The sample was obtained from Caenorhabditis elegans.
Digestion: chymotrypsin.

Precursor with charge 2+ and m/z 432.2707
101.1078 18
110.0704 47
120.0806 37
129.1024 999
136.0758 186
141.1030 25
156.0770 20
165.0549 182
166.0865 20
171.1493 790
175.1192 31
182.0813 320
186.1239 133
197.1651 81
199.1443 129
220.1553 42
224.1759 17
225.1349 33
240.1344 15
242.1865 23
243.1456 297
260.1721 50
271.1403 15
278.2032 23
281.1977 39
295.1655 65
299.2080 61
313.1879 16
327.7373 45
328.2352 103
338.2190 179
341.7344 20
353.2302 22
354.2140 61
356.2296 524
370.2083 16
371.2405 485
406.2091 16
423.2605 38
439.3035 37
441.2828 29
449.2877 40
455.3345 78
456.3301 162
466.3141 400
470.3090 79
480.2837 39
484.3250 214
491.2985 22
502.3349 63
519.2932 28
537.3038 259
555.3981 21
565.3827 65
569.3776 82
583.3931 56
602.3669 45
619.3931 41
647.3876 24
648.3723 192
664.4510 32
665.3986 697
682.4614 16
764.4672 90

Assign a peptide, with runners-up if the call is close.
VVKGGKIY
Chance of being right: 0.99

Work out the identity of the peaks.
immonium K 101.1078, immonium Y 136.0758, a(2) 171.1493, y(1) 182.0813, b(2) 199.1443, internal-KGG 243.1456, y(2) 295.1655, internal-GKI 299.2080, b(7)++ 341.7344, internal-GGKI 356.2296, internal-KGGK 371.2405, y(3) 423.2605, b(5) 441.2828, y(4) 480.2837, y(5) 537.3038, b(6) 569.3776, y(6)-NH3 648.3723, b(7)-H2O 664.4510, y(6) 665.3986, b(7) 682.4614, y(7) 764.4672

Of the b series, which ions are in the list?
b2, b5, b6 and b7.

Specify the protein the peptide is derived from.
Rab GDP dissociation inhibitor (gdi-1, Q2V4S2), residues 111 to 118.

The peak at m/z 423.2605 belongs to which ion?
The annotation at m/z 423.2605 is y(3), which stands for the last 3 residues (KIY), charge 1+.

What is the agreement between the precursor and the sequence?
Theory gives m/z 432.2711; the error is then -0.9 ppm.